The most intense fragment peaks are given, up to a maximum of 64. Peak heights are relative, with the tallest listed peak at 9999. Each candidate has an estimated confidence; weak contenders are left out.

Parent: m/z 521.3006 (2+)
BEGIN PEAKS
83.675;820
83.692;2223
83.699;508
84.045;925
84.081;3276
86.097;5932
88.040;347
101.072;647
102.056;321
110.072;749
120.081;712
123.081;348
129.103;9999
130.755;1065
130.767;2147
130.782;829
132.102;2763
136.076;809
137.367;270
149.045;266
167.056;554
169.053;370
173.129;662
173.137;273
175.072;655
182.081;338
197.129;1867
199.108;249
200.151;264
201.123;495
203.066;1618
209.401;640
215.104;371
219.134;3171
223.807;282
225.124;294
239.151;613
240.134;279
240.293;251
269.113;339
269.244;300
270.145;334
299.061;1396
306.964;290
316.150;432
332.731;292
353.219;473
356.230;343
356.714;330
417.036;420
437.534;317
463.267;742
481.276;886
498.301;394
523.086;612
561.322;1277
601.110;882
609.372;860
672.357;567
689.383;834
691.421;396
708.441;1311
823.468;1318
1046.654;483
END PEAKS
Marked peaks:
y1 +L	132.102
y2 +S	219.134
y5 +KVD	561.322
y6 +Q	689.383
b2 +(pyro)-QI	225.124
b3 +K	353.219
b4 +Q	481.276
b5 +K	609.372
b6 +V	708.441
b7 +D	823.468
y2-H2O	201.123
y3-H2O	316.150
y6-NH3	672.357
b4-H2O	463.267
b6-NH3	691.421
a1	84.045
a2	197.129
int(QKV)	356.230
immonium K-NH3	84.081
immonium L/I	86.097
immonium D	88.040
immonium Q	101.072
Leading candidate: (pyro)-QIKQKVDSL
Estimated confidence: 99%
Mods: cyclisation to pyroglutamate on the N-terminus; Molecular formula: C46H80N12O15; Precursor mass error: +0.0 ppm; Bond coverage: 7 of 8

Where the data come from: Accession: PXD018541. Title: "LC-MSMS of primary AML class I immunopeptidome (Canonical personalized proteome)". The biological source of the sample is Homo sapiens. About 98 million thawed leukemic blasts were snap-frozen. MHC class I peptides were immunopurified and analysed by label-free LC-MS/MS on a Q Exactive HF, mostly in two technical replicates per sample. Recorded for this sample: material: leukemic blasts; clinical group: acute myeloid leukemia; extract: MHC class I peptides. Enzyme: none (no digestion step). What were the spectra measured on? Q Exactive HF.